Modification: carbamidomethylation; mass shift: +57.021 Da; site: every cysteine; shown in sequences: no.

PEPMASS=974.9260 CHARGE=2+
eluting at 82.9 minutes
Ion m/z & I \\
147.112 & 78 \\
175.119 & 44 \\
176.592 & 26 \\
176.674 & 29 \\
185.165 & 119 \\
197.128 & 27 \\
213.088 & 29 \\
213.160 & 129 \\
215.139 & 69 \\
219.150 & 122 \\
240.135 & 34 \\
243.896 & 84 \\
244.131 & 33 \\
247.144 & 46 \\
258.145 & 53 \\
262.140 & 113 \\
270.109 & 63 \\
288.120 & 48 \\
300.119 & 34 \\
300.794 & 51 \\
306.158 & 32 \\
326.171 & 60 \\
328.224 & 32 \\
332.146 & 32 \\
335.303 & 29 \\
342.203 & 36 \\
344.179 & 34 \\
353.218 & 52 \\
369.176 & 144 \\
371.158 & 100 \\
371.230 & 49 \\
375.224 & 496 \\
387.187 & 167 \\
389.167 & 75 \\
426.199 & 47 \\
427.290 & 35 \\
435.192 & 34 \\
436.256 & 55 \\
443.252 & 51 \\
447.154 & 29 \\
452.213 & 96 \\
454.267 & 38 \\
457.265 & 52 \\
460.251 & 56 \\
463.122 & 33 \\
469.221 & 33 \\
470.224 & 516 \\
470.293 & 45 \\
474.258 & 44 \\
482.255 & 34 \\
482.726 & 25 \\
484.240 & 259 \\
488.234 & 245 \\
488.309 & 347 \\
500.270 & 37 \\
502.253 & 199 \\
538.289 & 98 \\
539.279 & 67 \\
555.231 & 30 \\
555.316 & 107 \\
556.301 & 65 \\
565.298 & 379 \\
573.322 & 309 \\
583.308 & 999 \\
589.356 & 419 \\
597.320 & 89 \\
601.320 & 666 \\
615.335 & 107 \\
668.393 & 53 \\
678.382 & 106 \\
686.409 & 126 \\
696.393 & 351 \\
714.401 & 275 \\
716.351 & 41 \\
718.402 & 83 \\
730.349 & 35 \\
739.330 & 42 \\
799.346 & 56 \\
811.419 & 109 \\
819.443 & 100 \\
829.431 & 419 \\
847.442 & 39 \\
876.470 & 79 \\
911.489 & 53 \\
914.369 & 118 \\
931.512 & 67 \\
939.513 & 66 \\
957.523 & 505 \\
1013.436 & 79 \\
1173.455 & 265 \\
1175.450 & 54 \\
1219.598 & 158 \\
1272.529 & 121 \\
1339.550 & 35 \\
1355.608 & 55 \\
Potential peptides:
- VLESTM[+15.9949]VCVDNSEYMR (prob. 90%)
Mods: oxidation on M6 | Chemical formula: C79H129N21O30S3 | Monoisotopic mass: 1947.8376 Da | Precursor error: -0.1 ppm | Matched intensity: 9% | Cleavages seen: 10 of 15 | Protein's organism: Rattus norvegicus | Order taken from the database: V1-L2, S4-M6, N11-E13
Peak assignments: {"175.119": "y1", "185.165": "a2", "213.160": "b2", "306.158": "y2", "342.203": "b3", "469.221": "y3", "799.346": "y6", "914.369": "y7", "1013.436": "y8", "1173.455": "y9", "1272.529": "y10"}

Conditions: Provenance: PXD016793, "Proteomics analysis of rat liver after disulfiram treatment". Derived from Rattus norvegicus. Experimental condition: strain: Sprague-Dawley; material: liver; treatment: disulfiram; dose: 100 mg/kg body weight; medium: standard diet; time: 12 weeks. Digestion was done with trypsin. Instrument: Q Exactive (fragmentation by HCD).